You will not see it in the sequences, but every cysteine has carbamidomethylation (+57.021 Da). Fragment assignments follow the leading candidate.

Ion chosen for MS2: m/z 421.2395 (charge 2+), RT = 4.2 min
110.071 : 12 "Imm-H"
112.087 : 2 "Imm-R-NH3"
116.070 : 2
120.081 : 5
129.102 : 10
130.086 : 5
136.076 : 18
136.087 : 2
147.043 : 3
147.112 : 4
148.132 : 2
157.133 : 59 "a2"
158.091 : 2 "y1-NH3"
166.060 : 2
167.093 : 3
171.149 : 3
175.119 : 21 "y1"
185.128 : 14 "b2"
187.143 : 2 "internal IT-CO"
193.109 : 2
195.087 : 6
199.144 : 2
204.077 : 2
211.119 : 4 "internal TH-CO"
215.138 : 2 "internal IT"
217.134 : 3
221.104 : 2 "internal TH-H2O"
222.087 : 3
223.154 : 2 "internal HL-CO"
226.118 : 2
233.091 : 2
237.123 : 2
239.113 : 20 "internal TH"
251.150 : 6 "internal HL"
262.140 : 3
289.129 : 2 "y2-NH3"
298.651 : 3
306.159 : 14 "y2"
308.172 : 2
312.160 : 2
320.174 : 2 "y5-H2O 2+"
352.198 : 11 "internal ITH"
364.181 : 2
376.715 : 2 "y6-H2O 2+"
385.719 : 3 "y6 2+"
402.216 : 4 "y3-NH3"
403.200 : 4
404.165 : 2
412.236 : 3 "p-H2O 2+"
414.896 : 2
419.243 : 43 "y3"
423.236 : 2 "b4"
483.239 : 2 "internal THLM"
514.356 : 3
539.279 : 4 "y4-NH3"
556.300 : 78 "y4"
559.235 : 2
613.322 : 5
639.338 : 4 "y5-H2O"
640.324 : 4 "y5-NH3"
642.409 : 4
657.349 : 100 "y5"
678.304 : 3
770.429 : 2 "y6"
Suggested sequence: AITHLMR
Probability: 0.99
Modifications: none
Formula: C36H64N12O9S
Calculated monoisotopic mass: 840.4640 Da
Precursor mass error: +0.5 ppm
Observed mass: 840.464 Da

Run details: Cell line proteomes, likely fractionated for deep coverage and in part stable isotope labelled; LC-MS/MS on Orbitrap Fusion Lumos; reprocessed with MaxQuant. The peptides result from digestion with trypsin. What were the spectra measured on? Orbitrap Fusion Lumos.